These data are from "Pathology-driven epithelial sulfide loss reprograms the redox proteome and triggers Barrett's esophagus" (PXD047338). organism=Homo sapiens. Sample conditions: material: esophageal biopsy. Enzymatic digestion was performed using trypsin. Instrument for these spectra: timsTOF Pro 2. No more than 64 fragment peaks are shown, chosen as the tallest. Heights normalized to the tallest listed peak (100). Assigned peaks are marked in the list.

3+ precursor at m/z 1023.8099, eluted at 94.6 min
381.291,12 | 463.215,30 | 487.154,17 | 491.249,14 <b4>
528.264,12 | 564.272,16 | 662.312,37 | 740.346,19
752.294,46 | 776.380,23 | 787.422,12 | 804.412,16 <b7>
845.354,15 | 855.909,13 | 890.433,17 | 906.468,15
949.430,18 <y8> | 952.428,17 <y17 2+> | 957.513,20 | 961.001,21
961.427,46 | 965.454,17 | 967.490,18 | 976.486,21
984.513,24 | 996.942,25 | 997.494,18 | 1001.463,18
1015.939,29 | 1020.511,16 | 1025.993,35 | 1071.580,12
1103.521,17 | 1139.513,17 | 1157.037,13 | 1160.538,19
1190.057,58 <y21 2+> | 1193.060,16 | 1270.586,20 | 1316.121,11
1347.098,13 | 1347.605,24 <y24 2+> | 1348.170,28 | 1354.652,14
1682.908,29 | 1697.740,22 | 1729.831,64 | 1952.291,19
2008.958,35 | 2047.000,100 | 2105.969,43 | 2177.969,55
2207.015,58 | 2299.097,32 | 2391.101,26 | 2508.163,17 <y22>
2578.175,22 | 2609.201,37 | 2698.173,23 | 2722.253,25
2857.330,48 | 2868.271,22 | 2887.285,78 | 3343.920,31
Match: VLYDAELSQM[Oxidation]QTHVSDTSVVLSMDNNR[Deamidated]
Estimated confidence: 30%
Also possible: VLYDAELSQMQ[Deamidated]THVSDTSVVLSM[Oxidation]DNNR - 5%
The fragments leave the site open.
Observed mass: 3068.408 Da